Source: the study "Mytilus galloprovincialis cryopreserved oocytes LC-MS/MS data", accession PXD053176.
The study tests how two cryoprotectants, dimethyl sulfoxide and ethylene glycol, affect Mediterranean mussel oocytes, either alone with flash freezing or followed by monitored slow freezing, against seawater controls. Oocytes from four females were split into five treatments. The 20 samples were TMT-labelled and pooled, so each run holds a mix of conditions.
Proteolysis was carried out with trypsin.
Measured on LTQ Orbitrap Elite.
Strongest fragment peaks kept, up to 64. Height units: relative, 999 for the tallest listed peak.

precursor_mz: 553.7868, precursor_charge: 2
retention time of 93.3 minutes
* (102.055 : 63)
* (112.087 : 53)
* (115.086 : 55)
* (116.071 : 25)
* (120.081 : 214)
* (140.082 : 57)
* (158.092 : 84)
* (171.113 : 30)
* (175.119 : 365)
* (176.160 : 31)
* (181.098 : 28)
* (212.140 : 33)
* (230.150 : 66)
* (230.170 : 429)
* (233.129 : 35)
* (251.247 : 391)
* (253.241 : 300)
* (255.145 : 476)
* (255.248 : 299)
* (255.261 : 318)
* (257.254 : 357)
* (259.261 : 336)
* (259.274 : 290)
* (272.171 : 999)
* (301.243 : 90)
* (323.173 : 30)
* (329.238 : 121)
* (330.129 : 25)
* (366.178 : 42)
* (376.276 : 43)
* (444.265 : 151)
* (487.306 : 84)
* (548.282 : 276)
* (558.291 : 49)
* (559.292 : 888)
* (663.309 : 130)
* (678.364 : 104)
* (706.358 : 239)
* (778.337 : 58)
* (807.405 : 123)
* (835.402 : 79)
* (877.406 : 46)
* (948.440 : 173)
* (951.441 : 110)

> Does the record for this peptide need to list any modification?
Yes, the peptide is modified: a TMT 6/10/11-plex tag on the N-terminus.

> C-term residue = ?
The residue is arginine (R).

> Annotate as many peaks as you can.
y1 175.119 | y2 272.171 | y4 548.282 | y5 663.309 | y6 778.337 | b1 329.238 | b2 444.265 | b3 559.292 | b4 706.358 | b5 835.402 | y1-NH3 158.092 | y2-NH3 255.145 | a1 301.243 | a4 678.364 | a5 807.405 | immonium E 102.055 | immonium R-NH3 112.087 | immonium F 120.081 | intact tag 230.170

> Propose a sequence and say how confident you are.
[TMT6plex]-VDDFEPR 99%

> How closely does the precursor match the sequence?
m/z calculated: 553.7876. Resulting error: -1.5 ppm.

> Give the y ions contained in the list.
y1, y2, y4, y5 and y6.

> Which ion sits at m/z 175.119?
The identity of the m/z 175.119 peak is y1: the last residue (R), charge 1+.